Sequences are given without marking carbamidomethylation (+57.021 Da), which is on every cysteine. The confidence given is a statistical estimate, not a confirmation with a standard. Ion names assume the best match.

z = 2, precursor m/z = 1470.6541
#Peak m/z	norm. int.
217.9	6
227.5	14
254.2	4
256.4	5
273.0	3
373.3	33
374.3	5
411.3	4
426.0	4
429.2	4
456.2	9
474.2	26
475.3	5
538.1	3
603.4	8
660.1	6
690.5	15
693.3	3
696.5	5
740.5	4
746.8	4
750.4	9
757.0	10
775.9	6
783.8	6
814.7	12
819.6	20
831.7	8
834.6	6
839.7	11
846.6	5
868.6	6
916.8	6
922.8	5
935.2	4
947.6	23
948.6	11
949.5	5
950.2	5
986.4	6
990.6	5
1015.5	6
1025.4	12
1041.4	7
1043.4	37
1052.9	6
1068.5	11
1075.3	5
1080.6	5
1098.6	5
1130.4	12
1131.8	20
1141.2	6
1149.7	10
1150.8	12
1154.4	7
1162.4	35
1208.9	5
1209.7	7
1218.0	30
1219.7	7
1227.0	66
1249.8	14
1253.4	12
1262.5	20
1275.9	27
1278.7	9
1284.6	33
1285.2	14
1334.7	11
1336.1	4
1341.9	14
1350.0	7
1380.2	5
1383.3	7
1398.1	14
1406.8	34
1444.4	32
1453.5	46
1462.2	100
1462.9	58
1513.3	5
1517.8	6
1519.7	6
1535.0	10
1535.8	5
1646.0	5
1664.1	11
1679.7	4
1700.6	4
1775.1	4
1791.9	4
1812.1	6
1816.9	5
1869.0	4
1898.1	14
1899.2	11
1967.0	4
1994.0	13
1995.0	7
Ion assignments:
- y3, 373.3
- y4, 474.2
- y5, 603.4
- y6, 690.5
- y7, 819.6
- y8, 947.6
- y10, 1149.7
- y11, 1262.5
- y12, 1350.0
- y13, 1406.8
- y16, 1664.1
- y18, 1898.1
- y22^2+, 1162.4
- y23^2+, 1227.0
- b10, 1043.4
- b11, 1130.4
- b13, 1334.7
- b15, 1535.0
- b18, 1791.9
- b20, 1994.0
- b27^2+, 1398.1
- y4-H2O, 456.2
- y16-H2O, 1646.0
- b10-H2O, 1025.4
- b15-NH3, 1517.8
- a10, 1015.5
- y4 iso1, 475.3
- y8 iso1, 948.6
- b15 iso1, 1535.8
- y18 iso1, 1899.2
- b20 iso1, 1995.0
Peptide call: ASTNNESSN(deam)HSFGSLGSLSDKESETPEK - 0.80 / ASTNN(deam)ESSNHSFGSLGSLSDKESETPEK - 0.10
Positional isomers that this scan does not fully resolve.
Protein: Serine/threonine-protein kinase tousled-like 1 (TLK1, Q9UKI8)
Location: 87-114
Organism: Homo sapiens

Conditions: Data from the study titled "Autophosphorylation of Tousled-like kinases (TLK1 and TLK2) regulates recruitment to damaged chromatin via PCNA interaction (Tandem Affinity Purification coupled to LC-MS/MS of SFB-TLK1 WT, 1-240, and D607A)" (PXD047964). Organism of origin: Homo sapiens. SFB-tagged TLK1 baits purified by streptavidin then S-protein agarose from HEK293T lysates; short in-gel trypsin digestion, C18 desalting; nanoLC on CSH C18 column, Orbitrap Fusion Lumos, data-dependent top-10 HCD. The sample: strain: HEK293T; material: cells; treatment: tandem affinity purification with SFB-TLK1 bait; extract: streptavidin and S-protein affinity purified complexes. Protease: trypsin. Source instrument: Orbitrap Fusion Lumos. The fragment scans are low resolution (about ±0.5 m/z).